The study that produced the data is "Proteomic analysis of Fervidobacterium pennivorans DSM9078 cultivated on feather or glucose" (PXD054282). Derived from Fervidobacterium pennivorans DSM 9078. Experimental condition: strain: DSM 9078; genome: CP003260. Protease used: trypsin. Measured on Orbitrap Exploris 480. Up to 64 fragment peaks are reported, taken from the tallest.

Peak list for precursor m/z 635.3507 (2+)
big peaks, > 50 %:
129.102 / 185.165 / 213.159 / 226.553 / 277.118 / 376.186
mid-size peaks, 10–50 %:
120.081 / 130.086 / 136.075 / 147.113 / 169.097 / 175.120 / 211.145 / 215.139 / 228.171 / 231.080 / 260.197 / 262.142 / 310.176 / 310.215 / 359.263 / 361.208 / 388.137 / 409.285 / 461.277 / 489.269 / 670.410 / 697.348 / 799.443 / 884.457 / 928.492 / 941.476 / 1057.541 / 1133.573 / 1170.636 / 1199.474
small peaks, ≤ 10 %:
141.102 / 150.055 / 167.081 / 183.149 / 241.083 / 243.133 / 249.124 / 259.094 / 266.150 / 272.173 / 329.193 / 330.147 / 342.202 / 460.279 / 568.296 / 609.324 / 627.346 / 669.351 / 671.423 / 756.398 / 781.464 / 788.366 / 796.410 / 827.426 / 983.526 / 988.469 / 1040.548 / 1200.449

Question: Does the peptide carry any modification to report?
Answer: No, nothing to report.

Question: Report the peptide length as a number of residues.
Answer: Length: 11 residues.

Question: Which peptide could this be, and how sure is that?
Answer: VLEEEPLVVKD
Assignment confidence: 99%

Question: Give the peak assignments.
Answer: a2 at 185.165 | b2 at 213.159 | y2 at 262.142 | PLV internal at 310.215 | b3 at 342.202 | y3 at 361.208 | EEE internal at 388.137 | y4 at 460.279 | y6 at 670.410 | b6 at 697.348 | y7 at 799.443 | y8 at 928.492 | y9 at 1057.541 | y10 at 1170.636

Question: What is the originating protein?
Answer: Small-conductance mechanosensitive channel (Ferpe_1522, H9UDJ7), residues 186 to 196.

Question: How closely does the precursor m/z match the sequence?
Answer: The expected m/z is 635.3505, making the error +0.4 ppm.

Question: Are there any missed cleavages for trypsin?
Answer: Count: 1. Location: after K10.

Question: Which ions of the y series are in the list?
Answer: y2, y3, y4, y6, y7, y8, y9 and y10.